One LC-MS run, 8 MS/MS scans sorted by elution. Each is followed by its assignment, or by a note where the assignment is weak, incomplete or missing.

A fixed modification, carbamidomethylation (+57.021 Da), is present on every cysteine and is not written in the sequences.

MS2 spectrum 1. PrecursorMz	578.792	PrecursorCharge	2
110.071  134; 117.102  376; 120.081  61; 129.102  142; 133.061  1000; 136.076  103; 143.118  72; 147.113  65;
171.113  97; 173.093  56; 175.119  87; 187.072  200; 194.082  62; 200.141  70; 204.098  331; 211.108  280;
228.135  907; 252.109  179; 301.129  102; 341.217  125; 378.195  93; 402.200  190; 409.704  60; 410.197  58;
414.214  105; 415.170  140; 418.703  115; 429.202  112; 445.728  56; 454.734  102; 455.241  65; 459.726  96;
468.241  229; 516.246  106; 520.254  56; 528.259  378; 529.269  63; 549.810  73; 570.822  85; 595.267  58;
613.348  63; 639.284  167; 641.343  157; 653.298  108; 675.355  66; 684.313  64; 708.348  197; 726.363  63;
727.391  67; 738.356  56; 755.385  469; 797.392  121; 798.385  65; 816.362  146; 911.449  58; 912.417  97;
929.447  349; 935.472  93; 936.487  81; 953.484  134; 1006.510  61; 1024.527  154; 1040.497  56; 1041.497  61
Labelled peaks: 133.061 y(1), 204.098 y(2), 402.200 y(4), 516.246 y(5), 653.298 y(6), 816.362 y(7), 929.447 y(8), 228.135 b(2), 341.217 b(3), 641.343 b(5), 755.385 b(6), 378.195 b(6)^2, 953.484 b(8), 1024.527 b(9), 187.072 y(2)-NH3, 911.449 y(8)-H2O, 912.417 y(8)-NH3, 520.254 y(9)-H2O^2, 211.108 b(2)-NH3, 738.356 b(6)-NH3, 935.472 b(8)-H2O, 468.241 b(8)-H2O^2, 1006.510 b(9)-H2O, 200.141 a(2), 613.348 a(5), 727.391 a(6), 173.093 internal-TA, 252.109 internal-HN, 301.129 internal-YH, 414.214 internal-IYH, 415.170 internal-YHN, 528.259 internal-IYHN, 110.071 immonium H, 136.076 immonium Y
Best match: VQIYHNPTAN [high]

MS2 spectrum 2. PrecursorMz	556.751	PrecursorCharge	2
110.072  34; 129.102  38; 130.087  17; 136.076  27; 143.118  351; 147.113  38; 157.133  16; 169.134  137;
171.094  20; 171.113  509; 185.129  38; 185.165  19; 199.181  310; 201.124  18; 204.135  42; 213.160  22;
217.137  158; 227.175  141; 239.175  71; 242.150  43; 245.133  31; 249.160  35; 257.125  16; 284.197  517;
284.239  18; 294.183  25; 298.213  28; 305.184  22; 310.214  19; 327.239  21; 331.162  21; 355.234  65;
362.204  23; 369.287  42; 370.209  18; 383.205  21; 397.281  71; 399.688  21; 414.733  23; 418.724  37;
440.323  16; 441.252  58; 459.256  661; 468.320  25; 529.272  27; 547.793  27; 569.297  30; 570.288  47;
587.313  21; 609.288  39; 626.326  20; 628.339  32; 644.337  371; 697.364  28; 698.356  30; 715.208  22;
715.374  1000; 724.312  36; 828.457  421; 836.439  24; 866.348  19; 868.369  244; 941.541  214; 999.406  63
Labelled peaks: 147.113 y(1), 294.183 y(2), 609.288 y(5), 724.312 y(6), 868.369 y(8), 999.406 y(9), 245.133 b(2), 129.102 y(1)-H2O, 130.087 y(1)-NH3, 217.137 a(2)
Best match: LMGSN[Deamidated]EGEFK [medium]

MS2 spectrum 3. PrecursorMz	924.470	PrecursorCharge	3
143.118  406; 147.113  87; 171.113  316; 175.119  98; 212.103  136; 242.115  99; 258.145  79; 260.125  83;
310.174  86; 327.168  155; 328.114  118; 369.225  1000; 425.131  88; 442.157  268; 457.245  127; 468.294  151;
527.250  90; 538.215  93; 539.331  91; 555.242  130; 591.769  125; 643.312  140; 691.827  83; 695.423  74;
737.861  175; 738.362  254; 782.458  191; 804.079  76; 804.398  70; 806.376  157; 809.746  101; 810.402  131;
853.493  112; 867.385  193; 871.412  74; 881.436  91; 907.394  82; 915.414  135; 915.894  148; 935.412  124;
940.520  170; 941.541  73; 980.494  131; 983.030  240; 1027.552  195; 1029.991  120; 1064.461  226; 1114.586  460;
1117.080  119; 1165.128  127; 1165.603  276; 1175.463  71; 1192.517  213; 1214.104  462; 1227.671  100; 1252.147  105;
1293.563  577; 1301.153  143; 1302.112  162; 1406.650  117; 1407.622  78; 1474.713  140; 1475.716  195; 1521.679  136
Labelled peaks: 175.119 y(1), 369.225 y(3), 468.294 y(4), 695.423 y(6), 782.458 y(7), 853.493 y(8), 940.520 y(9), 1027.552 y(10), 1114.586 y(11), 1227.671 y(12), 983.030 y(20)^2, 1214.104 y(24)^2, 1301.153 y(26)^2, 171.113 b(2), 258.145 b(3), 1165.128 y(24)-H3PO4^2, 1252.147 y(26)-H3PO4^2, 327.168 b(4)-H2O, 1029.991 b(22)-H2O^2, 143.118 a(2), 242.115 internal-PGS
Best match: AVSSPPTS[Phospho]PRPGSAATISSSASNIVPPR [medium]

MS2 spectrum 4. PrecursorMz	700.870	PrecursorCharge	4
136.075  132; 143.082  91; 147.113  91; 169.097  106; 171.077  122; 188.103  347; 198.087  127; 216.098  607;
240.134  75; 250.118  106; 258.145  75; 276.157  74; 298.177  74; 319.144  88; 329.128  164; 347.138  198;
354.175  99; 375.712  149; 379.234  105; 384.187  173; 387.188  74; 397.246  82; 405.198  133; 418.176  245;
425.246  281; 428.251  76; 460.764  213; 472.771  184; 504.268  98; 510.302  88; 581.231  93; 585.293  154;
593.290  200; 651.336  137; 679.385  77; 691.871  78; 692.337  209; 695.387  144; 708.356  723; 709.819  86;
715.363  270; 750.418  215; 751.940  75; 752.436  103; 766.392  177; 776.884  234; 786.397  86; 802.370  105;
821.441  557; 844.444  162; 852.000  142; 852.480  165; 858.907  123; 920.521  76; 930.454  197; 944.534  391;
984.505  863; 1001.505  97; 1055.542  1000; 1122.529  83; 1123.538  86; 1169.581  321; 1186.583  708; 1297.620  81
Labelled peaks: 147.113 y(1), 276.157 y(2), 405.198 y(3), 715.363 y(7), 786.397 y(8), 930.454 y(10), 1169.581 y(13), 585.293 y(13)^2, 776.884 y(18)^2, 298.177 b(3), 397.246 b(4), 679.385 b(8), 750.418 b(9), 920.521 b(11), 258.145 y(2)-H2O, 387.188 y(3)-H2O, 379.234 b(4)-H2O
Best match: [Delta:H(2)C(2)]-LASVPAGGAVAVSAAPGSAAPAAGSAPAAAEEK [very low]

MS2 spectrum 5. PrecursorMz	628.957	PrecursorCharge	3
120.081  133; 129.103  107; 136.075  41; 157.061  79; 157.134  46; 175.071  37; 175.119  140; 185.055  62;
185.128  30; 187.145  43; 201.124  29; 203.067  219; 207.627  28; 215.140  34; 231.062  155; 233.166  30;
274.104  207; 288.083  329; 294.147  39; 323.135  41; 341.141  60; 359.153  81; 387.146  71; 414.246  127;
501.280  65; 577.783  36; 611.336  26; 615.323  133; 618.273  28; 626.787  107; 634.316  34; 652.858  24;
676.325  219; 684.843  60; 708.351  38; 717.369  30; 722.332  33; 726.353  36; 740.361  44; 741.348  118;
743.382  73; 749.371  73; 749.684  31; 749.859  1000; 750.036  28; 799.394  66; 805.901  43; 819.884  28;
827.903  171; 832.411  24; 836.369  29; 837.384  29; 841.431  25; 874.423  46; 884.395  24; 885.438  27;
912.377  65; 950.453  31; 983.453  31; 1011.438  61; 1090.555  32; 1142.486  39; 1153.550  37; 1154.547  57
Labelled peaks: 175.119 y(1), 414.246 y(4), 207.627 y(4)^2, 501.280 y(5), 615.323 y(6), 743.382 y(7), 874.423 y(8), 626.787 y(11)^2, 676.325 y(12)^2, 749.859 y(13)^2, 799.394 y(14)^2, 827.903 y(15)^2, 231.062 b(2), 288.083 b(3), 912.377 b(8), 1011.438 b(9), 1142.486 b(10), 726.353 y(7)-NH3, 618.273 y(11)-NH3^2, 741.348 y(13)-NH3^2, 203.067 a(2), 983.453 a(9), 120.081 immonium F
Best match: DDGVFVQEVMQNSPAAR with a sodium ion in place of a proton (+21.982 Da) (unlocalised) [fairly high]

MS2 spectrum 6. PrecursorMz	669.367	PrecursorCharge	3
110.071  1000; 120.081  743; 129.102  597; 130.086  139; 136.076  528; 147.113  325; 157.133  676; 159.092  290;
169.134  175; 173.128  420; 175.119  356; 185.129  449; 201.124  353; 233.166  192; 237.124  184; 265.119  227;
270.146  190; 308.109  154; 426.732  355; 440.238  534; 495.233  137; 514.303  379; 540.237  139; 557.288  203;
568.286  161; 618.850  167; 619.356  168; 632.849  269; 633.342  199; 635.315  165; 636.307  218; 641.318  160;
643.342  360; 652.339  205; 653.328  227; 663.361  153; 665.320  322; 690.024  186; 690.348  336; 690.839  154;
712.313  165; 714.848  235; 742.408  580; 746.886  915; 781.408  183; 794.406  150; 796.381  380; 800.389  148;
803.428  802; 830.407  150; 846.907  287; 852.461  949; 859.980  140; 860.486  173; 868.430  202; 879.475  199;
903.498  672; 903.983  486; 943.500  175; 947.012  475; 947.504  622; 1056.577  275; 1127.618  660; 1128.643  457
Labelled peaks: nothing assigned
Best match: unknown

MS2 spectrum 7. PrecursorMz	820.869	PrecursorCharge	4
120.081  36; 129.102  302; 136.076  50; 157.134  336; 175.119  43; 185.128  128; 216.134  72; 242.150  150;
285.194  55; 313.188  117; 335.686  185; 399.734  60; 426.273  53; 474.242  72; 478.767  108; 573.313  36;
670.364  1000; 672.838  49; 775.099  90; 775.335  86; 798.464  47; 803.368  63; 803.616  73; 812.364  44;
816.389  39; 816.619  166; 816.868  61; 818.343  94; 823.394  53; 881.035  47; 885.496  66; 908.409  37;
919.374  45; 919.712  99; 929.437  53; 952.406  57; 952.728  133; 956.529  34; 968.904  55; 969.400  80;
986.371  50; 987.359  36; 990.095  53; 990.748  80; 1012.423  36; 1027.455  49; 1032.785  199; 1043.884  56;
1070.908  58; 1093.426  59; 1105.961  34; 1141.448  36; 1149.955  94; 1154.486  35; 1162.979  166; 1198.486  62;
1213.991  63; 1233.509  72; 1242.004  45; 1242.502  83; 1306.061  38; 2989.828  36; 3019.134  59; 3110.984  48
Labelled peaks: 175.119 y(1), 474.242 y(4), 573.313 y(5), 670.364 y(6), 335.686 y(6)^2, 798.464 y(7), 399.734 y(7)^2, 885.496 y(8), 956.529 y(9), 478.767 y(9)^2, 672.838 y(12)^2, 823.394 y(14)^2, 929.437 y(16)^2, 919.374 y(24)^3, 952.406 y(25)^3, 990.095 y(26)^3, 1032.785 y(28)^3, 185.128 b(2), 242.150 b(3), 313.188 b(4), 426.273 b(5), 1306.061 b(24)^2, 157.134 a(2), 285.194 a(4), 816.619 p-NH3^4, 216.134 internal-SK, 816.868 p-NH3^4+i, 919.712 y(24)^3+i
Best match: ALGALVDSCAPGLCPDWDSWDASKPVNNAR plus a calcium ion in place of two protons (+37.947 Da), site not determined [fairly high]

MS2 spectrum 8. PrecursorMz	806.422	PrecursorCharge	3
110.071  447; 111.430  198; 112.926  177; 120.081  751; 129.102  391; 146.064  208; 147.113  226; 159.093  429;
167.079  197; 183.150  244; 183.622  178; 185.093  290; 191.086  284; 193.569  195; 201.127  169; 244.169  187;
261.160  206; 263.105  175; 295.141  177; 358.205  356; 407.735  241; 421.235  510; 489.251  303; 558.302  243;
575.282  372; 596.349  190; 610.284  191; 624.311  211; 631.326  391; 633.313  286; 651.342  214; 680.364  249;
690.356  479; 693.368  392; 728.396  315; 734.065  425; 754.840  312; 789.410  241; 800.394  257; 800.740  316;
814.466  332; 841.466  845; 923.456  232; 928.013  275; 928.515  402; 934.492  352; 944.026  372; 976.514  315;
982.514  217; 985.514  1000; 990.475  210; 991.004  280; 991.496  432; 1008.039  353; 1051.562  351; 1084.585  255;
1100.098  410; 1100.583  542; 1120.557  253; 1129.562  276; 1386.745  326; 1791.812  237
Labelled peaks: 147.113 y(1), 244.169 y(2), 358.205 y(3), 489.251 y(4), 631.326 y(6), 841.466 y(8), 421.235 y(8)^2, 985.514 y(10), 1084.585 y(11), 693.368 y(14)^2, 944.026 y(18)^2, 1008.039 y(19)^2, 1051.562 y(20)^2, 1100.098 y(21)^2, 1129.562 b(10), 129.102 y(1)-H2O, 191.086 a(2), 800.740 p-NH3^3, 120.081 immonium F
Best match: MSPSQFAR[Dimethyl]VPGFVGSPLAAMNPK [fairly high]

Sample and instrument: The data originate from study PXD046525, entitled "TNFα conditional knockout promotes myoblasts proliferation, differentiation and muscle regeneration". The sample analysed here came from Mus musculus. Sample conditions: material: primary myoblasts; genotype: floxed control (Tnf flox); time: 2 days differentiation; extract: nuclear protein fraction. The proteins were cleaved with trypsin. Fragmentation was carried out by HCD, with Orbitrap Exploris 480 as the instrument.